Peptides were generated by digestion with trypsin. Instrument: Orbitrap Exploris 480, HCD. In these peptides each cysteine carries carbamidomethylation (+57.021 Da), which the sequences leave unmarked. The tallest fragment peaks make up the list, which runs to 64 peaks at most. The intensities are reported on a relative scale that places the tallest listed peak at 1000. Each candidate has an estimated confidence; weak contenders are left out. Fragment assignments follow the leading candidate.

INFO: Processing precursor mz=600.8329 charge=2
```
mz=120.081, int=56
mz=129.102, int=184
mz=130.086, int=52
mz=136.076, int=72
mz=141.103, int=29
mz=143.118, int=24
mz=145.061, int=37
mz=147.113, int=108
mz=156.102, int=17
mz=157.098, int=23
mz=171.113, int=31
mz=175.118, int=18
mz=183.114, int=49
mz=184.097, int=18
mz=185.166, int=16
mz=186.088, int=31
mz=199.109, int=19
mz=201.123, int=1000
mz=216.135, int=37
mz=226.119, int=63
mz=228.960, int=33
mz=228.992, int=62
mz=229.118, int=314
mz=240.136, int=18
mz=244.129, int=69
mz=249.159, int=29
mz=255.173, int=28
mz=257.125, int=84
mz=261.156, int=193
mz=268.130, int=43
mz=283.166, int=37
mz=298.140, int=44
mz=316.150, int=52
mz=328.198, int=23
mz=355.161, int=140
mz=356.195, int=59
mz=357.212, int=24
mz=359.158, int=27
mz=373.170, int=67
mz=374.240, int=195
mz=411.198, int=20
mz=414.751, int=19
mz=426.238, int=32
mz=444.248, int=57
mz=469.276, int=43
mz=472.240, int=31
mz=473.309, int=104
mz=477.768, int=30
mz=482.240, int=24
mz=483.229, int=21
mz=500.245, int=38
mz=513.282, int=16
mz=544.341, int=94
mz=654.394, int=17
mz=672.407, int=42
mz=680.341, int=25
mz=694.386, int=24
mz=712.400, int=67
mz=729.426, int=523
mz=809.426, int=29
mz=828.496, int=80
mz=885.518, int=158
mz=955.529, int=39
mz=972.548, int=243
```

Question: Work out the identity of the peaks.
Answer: y_1 +K 147.11 | y_2 +N 261.16 | y_3 +L 374.24 | y_4 +V 473.31 | y_5 +A 544.34 | y_6 +Q 672.41 | y_7 +G 729.43 | y_8 +V 828.50 | y_8 2+ 414.75 | y_9 +G 885.52 | y_10 +S 972.55 | b_2 +DL 229.12 | b_3 +S 316.15 | b_4 +G 373.17 | b_5 +V 472.24 | y_1-H2O 129.10 | y_1-NH3 130.09 | y_2-NH3 244.13 | y_3-NH3 357.21 | y_7-NH3 712.40 | y_10-NH3 955.53 | y_10-H2O 2+ 477.77 | b_3-H2O 298.14 | b_4-H2O 355.16 | a_2 201.12 | a_5 444.25 | internal AV-CO 143.12 | internal SG 145.06 | internal GV 157.10 | internal AV 171.11 | internal GQ 186.09 | internal GQA 257.13 | internal VGQA 356.20

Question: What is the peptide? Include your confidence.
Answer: DLSGVGQAVLNK, confident

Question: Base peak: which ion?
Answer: Assignment for m/z 201.123: a_2, i.e. the first 2 residues (DL), charge 1+, minus CO.